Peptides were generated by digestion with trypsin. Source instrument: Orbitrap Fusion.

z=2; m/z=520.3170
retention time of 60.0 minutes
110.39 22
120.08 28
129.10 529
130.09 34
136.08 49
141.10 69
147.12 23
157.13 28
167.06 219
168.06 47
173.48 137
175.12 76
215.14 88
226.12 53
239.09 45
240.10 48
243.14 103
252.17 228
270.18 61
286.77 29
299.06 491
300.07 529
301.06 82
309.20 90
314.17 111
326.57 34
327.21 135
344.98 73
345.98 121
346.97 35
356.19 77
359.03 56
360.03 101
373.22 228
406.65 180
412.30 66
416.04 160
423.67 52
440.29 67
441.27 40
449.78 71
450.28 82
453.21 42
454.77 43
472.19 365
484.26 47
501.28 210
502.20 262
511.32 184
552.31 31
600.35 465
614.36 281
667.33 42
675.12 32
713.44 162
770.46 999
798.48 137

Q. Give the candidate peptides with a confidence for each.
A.
#1 [Formyl]-IKGLVQPTR	good, 85%

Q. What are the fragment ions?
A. 175.12 y1 | 252.17 b2-H2O | 270.18 b2 | 309.20 b3-H2O | 327.21 b3 | 356.19 y3-NH3 | 373.22 y3 | 412.30 a4 | 440.29 b4 | 441.27 y8-NH3++ | 449.78 y8++ | 450.28 y8++ isotope | 484.26 y4-NH3 | 501.28 y4 | 511.32 prec-H2O++ | 600.35 y5 | 713.44 y6 | 770.46 y7

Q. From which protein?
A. Glutathione S-transferase class-mu 26 kDa isozyme (P08515, Schistosoma japonicum), residues 10 to 18.

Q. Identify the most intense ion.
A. What appears at m/z 770.46 is y7, namely the last 7 residues (GLVQPTR), charge 1+.

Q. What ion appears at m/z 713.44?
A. The m/z 713.44 peak is y6, meaning the last 6 residues (LVQPTR), charge 1+.